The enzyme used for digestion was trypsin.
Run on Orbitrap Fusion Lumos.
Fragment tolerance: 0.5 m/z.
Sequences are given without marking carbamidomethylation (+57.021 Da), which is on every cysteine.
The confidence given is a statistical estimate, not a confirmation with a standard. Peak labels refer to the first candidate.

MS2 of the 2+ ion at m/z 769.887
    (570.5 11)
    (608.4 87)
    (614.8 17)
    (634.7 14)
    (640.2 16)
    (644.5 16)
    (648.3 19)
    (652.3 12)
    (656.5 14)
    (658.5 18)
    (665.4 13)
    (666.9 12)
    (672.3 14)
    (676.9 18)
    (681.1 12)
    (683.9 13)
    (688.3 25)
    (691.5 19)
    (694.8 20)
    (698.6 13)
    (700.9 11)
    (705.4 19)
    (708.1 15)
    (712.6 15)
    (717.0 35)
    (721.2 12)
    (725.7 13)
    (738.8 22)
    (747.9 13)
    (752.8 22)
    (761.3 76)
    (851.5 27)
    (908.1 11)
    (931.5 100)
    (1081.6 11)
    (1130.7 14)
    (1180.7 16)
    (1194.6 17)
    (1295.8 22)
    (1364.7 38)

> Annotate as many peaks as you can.
608.4: y5
851.5: y8
1081.6: y10
1180.7: y11
1295.8: y12
688.3: b6
931.5: b9
1130.7: b11
1364.7: b13
761.3: precursor-18(2+)

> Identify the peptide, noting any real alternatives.
SRDVTEGADKAPHR
Confidence: 0.99

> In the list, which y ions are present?
y5, y8, y10, y11 and y12.

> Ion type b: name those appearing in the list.
b6, b9, b11 and b13.